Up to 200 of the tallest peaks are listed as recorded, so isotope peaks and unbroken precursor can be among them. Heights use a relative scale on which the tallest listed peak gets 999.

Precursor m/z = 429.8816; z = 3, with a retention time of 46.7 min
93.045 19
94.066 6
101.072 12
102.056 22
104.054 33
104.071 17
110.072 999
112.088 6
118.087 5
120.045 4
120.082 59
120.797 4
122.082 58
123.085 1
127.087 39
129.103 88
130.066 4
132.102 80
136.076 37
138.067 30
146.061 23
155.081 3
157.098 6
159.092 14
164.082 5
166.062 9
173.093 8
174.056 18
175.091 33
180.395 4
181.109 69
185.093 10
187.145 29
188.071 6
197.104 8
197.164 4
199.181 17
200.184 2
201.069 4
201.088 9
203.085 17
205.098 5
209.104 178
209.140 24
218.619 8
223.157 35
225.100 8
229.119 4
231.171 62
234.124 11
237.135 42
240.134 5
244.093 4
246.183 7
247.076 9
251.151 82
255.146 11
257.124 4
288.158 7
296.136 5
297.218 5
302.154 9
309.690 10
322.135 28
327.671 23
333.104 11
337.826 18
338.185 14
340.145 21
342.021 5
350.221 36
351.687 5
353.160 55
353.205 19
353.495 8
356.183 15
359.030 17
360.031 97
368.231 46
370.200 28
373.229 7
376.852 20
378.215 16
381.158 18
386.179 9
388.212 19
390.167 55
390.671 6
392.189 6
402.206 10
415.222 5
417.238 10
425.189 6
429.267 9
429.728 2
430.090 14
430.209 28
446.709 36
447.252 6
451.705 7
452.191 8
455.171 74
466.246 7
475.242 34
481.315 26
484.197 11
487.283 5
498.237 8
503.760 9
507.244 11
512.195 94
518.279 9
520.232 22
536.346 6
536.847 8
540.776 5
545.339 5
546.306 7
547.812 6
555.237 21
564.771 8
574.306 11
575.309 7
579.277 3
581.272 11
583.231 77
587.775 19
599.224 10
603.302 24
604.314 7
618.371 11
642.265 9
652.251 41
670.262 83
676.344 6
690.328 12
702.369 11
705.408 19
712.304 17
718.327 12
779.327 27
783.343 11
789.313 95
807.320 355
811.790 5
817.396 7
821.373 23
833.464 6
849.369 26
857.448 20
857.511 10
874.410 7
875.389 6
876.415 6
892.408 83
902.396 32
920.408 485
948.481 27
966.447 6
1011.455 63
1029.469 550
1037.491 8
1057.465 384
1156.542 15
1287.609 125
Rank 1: HAMDGASHLHVL, secure
Calculated monoisotopic mass: 1286.6190 Da; Source protein: Protein GREB1 (GREB1, Q4ZG55); Residues: 1563-1574; Taxon: Homo sapiens; Measured neutral mass: 1286.623 Da
Peak annotations:
| m/z | ion |
|---|---|
| 132.102 | y1 |
| 231.171 | y2 |
| 368.231 | y3 |
| 481.315 | y4 |
| 618.371 | y5 |
| 309.690 | y5++ |
| 705.408 | y6 |
| 353.205 | y6++ |
| 833.464 | y8 |
| 417.238 | y8++ |
| 948.481 | y9 |
| 209.104 | b2 |
| 340.145 | b3 |
| 455.171 | b4 |
| 512.195 | b5 |
| 583.231 | b6 |
| 670.262 | b7 |
| 807.320 | b8 |
| 920.408 | b9 |
| 1057.465 | b10 |
| 1156.542 | b11 |
| 350.221 | y3-H2O |
| 322.135 | b3-H2O |
| 652.251 | b7-H2O |
| 789.313 | b8-H2O |
| 902.396 | b9-H2O |
| 451.705 | b9-H2O++ |
| 520.232 | b10-H2O++ |
| 181.109 | a2 |
| 484.197 | a5 |
| 555.237 | a6 |
| 642.265 | a7 |
| 779.327 | a8 |
| 892.408 | a9 |
| 1029.469 | a10 |
| 175.091 | int(AM-CO) |
| 197.104 | int(SH-CO) |
| 203.085 | int(AM) |
| 209.140 | int(HV-CO) |
| 223.157 | int(HL-CO) |
| 225.100 | int(SH) |
| 237.135 | int(HV) |
| 244.093 | int(DGA) |
| 247.076 | int(MD) |
| 251.151 | int(HL) |
| 296.136 | int(ASH) |
| 338.185 | int(SHL) |
| 353.160 | int(GASH) |
| 388.212 | int(HLH) |
| 475.242 | int(SHLH) |
| 487.283 | int(HLHV) |
| 104.054 | Imm-M |
| 110.072 | Imm-H |

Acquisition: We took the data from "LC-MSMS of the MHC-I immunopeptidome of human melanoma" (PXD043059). Taxonomy: Homo sapiens. Sample conditions: extract: MHC class I immunoprecipitated peptides. The peptides went into the measurement without being digested by a protease. Mass spectrometer: orbitrap.